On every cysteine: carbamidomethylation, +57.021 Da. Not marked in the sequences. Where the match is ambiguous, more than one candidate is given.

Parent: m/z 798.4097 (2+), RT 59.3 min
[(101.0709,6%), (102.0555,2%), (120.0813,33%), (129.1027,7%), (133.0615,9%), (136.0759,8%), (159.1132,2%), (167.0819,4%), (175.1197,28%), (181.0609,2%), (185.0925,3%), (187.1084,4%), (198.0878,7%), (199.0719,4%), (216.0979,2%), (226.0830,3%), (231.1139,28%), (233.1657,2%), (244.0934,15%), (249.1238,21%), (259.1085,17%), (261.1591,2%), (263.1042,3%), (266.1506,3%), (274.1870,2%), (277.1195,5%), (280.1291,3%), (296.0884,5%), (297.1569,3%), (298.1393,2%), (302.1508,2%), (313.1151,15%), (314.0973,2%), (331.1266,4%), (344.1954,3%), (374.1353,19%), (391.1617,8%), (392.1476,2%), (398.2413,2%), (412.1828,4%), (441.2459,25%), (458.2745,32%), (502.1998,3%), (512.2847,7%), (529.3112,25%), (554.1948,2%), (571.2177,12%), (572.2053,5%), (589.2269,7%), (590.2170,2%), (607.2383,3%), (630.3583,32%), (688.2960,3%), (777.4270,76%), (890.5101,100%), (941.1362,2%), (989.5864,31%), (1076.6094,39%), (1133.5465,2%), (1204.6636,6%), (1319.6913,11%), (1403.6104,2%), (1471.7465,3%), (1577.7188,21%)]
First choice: EFDQSVIFTAPSVR, 0.99
Modified residues: none
Elemental formula: C72H110N18O23
Theoretical neutral mass: 1594.7991 Da
Explained intensity: 82%
Cleavages seen: 11 of 13
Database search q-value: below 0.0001
Neutral mass: 1594.805 Da
Residues whose order the peaks leave open: E1-F2, P11-S12
Peak labels:
890.5101  y8+
777.4270  y7+
1076.6094  y10+
120.0813  imm. F
630.3583  y6+
458.2745  y4+
989.5864  y9+
175.1197  y1+
441.2459  y4-NH3+
529.3112  y5+
249.1238  a2+
374.1353  b3-H2O+
259.1085  b2-H2O+
244.0934  internal DQ
313.1151  internal DQS-H2O
1319.6913  y12+
391.1617  internal FDQ
589.2269  b5-H2O+
198.0878  internal QS-H2O
512.2847  y5-NH3+
101.0709  imm. Q
1204.6636  y11+
277.1195  b2+
187.1084  internal SV
331.1266  internal DQS
167.0819  internal PS-H2O
185.0925  internal PS
344.1954  y3-NH3+
263.1042  internal FD
502.1998  b4-H2O+
688.2960  b6-H2O+
607.2383  b5+
274.1870  y2+
233.1657  internal IF-CO
159.1132  internal SV-CO
102.0555  a1+
216.0979  internal QS
590.2170  b5-NH3+
261.1591  internal IF
392.1476  b3+

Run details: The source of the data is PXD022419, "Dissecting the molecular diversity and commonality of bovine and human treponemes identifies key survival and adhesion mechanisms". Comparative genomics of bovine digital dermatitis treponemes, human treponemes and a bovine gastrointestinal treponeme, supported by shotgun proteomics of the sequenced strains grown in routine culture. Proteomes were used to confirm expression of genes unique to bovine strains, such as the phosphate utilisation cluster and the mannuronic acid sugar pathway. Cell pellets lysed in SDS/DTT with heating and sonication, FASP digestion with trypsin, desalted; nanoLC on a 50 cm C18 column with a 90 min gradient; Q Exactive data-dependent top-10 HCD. Experimental condition: material: cell pellet. The peptides come from proteins digested with trypsin. Data were collected on Q Exactive.